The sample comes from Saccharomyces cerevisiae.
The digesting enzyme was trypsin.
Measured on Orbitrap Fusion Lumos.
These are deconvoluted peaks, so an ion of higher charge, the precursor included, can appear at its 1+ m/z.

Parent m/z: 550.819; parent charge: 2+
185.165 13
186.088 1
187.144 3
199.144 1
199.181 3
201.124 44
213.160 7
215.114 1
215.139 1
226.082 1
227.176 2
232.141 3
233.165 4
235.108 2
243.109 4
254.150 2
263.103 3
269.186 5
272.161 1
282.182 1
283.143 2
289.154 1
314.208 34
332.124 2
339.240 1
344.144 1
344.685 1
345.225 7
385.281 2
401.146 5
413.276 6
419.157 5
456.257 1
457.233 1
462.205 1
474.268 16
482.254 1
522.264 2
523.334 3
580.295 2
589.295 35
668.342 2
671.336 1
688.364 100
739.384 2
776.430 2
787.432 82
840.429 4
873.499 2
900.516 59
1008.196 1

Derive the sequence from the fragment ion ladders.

Converting the precursor at m/z 550.819 (2+) to neutral mass gives 1099.623 Da.

The y ladder begins at 19.018 (water plus a proton) and is read from the C-terminus:
y2 232.141: +213.123 = a gap that could be G + R, or N + V
y3 345.225: +113.084 = L/I
y4 474.268: +129.043 = E
y5 589.295: +115.027 = D
y6 688.364: +99.069 = V
y7 787.432: +99.068 = V
y8 900.516: +113.084 = L/I
MH+ minus the last y ion: 200.11 = a gap that could be L/I + S, or T + V

The b-ion series, read from the N-terminus, with a start of 1.007 (one proton):
b2 201.124: +200.117 = a gap that could be L/I + S, or T + V
b3 314.208: +113.084 = L/I
b4 413.276: +99.068 = V

Result: [gap 200.117]LVVDEL[gap 213.123], incomplete where a mass is shown. L stands for leucine or isoleucine, which have the same mass.

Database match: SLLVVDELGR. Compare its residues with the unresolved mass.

200.117 = SL (calculated 200.116)
213.123 = GR (calculated 213.123)
Calculated mass 1099.624 Da; observed 1099.623 Da.

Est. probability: 0.99
Labelled peaks: 185.165 (LV-CO internal); 199.144 (VV internal); 199.181 (LL-CO internal); 201.124 (b2); 213.160 (LV internal); 215.114 (y2-NH3); 227.176 (LL internal); 232.141 (y2); 314.208 (b3); 344.144 (VDE internal); 344.685 (y6^2); 345.225 (y3); 385.281 (a4); 413.276 (b4); 456.257 (y4-H2O); 457.233 (VDEL internal); 474.268 (y4); 589.295 (y5); 671.336 (y6-NH3); 688.364 (y6); 787.432 (y7); 900.516 (y8)